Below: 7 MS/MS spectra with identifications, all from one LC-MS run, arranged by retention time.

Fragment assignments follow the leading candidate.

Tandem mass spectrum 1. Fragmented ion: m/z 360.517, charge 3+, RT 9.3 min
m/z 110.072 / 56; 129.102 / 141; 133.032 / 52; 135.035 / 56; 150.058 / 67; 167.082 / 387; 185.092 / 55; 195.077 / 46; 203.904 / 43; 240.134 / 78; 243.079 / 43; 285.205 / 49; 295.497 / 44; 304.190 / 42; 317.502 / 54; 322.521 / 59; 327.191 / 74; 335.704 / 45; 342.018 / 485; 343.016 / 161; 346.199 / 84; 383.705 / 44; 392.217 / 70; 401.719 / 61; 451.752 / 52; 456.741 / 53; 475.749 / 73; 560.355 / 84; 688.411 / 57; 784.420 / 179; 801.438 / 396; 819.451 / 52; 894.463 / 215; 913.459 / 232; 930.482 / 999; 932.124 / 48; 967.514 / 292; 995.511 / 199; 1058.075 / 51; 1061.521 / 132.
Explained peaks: 150.058 y1 +M; 346.199 y5++; 819.451 y6 +Q; 475.749 y7++ +M; 317.502 y7+++; 801.438 b6; 930.482 b7 +E; 401.719 y6-NH3++; 243.079 b2-H2O; 784.420 b6-NH3; 392.217 b6-H2O++; 913.459 b7-NH3; 456.741 b7-H2O++; 285.205 internal KR
Sequences that fit: {"EMQKRKEM": 0.99}
Modifications: none | Bond coverage: 5 of 7 | Residues the ladder does not order: K4-K6

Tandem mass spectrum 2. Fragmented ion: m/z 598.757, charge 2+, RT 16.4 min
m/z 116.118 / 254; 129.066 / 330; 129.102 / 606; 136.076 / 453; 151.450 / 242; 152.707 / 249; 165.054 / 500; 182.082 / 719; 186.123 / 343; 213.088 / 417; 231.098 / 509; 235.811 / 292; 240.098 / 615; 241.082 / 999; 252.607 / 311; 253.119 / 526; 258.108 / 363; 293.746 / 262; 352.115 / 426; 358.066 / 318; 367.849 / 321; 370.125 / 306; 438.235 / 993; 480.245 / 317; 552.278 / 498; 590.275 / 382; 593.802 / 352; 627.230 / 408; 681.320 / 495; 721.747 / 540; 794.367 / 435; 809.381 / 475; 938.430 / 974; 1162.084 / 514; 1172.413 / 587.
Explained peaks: 182.082 y1 +Y; 253.119 y2 +A; 438.235 y4 +GK; 552.278 y5 +N; 681.320 y6 +E; 809.381 y7 +Q; 938.430 y8 +E; 241.082 b2-H2O; 370.125 b3-H2O; 627.230 b5-H2O; 231.098 a2; 186.123 internal GK; 240.098 internal EQ-H2O; 258.108 internal EQ; 136.076 immonium Y
Sequences that fit: {"EEEQENGKAY": 0.99}
Modifications: none | Bond coverage: 7 of 9 | Residues the ladder does not order: G7-K8

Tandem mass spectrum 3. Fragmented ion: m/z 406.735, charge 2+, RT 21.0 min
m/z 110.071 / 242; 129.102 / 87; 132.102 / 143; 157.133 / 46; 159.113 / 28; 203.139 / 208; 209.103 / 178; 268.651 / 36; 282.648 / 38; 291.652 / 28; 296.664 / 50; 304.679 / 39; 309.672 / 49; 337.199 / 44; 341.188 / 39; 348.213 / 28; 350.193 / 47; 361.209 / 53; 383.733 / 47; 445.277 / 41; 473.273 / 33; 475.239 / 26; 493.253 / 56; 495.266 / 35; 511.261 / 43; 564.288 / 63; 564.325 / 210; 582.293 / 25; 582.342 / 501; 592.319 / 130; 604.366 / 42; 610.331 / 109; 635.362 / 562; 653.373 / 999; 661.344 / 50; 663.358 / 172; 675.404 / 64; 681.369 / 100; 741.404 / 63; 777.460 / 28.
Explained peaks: 132.102 y1 +L; 203.139 y2 +A; 604.366 y6; 675.404 y7 +A; 209.103 b2 +HA; 337.199 b3 +K; 511.261 b5 +SS; 610.331 b6 +V; 681.369 b7 +A; 341.188 b7++; 493.253 b5-H2O; 592.319 b6-H2O; 296.664 b6-H2O++; 663.358 b7-H2O; 653.373 a7; 110.071 immonium H
Sequences that fit: {"HAKSSVAL": 0.99}
Modifications: none | Bond coverage: 6 of 7 | Residues the ladder does not order: none

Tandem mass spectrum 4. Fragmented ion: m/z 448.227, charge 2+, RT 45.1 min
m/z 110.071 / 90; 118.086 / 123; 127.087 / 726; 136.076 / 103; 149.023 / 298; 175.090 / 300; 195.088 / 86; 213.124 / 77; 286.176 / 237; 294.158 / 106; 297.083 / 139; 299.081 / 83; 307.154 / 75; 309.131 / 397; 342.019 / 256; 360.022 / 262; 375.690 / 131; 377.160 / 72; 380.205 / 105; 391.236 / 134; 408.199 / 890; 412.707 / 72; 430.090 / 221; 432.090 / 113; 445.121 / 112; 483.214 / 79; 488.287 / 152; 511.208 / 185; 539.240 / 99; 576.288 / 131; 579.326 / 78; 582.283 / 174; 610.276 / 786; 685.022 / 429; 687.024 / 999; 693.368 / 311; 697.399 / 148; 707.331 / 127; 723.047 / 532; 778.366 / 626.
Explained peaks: 118.086 y1 +V; 286.176 y3 +PA; 579.326 y6 +GHV; 693.368 y7 +N; 412.707 y8++ +M; 511.208 b5; 610.276 b6 +V; 707.331 b7 +P; 778.366 b8 +A; 175.090 a2; 483.214 a5; 582.283 a6; 294.158 internal GHV; 309.131 internal NGH; 408.199 internal NGHV; 110.071 immonium H
Sequences that fit: {"AMNGHVPAV": 0.99}
Modifications: none | Bond coverage: 7 of 8 | Residues the ladder does not order: G4-H5

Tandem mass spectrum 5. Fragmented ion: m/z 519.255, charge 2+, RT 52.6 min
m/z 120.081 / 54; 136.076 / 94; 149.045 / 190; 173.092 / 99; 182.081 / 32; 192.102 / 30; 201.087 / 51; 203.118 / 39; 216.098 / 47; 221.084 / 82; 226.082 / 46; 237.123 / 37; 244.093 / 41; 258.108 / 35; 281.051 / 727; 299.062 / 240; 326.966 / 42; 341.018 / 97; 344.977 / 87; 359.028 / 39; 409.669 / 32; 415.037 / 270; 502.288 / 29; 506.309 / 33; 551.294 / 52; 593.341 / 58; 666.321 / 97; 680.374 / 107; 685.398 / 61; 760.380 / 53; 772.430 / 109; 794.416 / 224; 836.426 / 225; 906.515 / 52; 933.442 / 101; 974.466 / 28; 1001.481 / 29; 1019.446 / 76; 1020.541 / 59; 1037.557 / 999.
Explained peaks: 506.309 y4; 593.341 y5 +S; 680.374 y6 +S; 794.416 y7 +N; 244.093 b2 +NE; 226.082 b2-H2O; 216.098 a2; 120.081 immonium F
Sequences that fit: {"NENSSARLF": 0.90}
Modifications: none | Bond coverage: 4 of 8 | Residues the ladder does not order: N1-E2, A6-F9

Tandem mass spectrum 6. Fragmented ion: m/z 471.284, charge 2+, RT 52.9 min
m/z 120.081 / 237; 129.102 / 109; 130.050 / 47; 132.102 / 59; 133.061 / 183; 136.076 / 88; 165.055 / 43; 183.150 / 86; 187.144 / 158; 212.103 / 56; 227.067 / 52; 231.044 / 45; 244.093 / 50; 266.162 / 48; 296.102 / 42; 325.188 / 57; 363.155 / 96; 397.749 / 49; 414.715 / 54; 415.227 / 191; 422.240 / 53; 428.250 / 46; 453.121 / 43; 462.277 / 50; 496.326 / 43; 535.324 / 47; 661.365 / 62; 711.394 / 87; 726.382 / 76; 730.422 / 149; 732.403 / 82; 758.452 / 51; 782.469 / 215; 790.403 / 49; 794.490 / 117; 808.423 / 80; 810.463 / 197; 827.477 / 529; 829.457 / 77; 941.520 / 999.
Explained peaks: 132.102 y1 +L; 496.326 y4 +HKV; 794.490 y7 +GQL; 397.749 y7++; 711.394 b6; 810.463 b7 +V; 782.469 a7; 462.277 p-H2O++; 120.081 immonium F
Sequences that fit: {"FGQLHKVL": 0.95}
Modifications: none | Bond coverage: 4 of 7 | Residues the ladder does not order: G2-L4, H5-K6

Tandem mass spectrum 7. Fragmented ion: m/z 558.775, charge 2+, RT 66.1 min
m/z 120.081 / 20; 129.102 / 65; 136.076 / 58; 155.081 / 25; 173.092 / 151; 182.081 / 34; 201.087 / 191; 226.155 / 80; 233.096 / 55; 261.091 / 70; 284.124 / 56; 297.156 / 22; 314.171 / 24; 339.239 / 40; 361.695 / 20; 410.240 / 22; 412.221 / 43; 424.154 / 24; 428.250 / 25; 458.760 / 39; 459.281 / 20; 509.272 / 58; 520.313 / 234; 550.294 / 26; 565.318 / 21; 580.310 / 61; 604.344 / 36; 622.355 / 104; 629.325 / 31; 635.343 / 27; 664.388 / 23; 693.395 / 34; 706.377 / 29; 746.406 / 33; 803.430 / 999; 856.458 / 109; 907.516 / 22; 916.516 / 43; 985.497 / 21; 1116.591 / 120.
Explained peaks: 580.310 y5; 693.395 y6 +I; 856.458 y7 +Y; 985.497 y8 +E; 261.091 b2 +ME; 424.154 b3 +Y; 233.096 a2; 120.081 immonium F; 136.076 immonium Y
Sequences that fit: {"MEYITKQGF": 0.90}
Modifications: none | Bond coverage: 4 of 8 | Residues the ladder does not order: T5-F9
Likely interfering peptide: AEIPADPKLY (2+), giving 182.081 y1; 201.087 b2; 314.171 b3; 520.313 y4; 635.343 y5; 706.377 y6; 803.430 y7; 916.516 y8

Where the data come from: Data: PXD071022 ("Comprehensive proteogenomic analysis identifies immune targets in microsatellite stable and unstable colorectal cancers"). Biological source: Homo sapiens. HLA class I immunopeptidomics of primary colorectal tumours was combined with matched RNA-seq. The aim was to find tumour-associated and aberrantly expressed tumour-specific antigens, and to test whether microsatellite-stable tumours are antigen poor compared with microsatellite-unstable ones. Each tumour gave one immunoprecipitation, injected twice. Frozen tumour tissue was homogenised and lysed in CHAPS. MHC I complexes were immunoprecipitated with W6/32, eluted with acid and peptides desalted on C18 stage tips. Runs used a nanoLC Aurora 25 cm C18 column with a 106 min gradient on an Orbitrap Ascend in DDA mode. The sample: material: primary tumor tissue (colon); clinical group: colorectal signet ring cell carcinoma; extract: HLA class I peptides (W6/32 immunoprecipitation). Prep note: protease digestion skipped. The measurements were made on Orbitrap Ascend.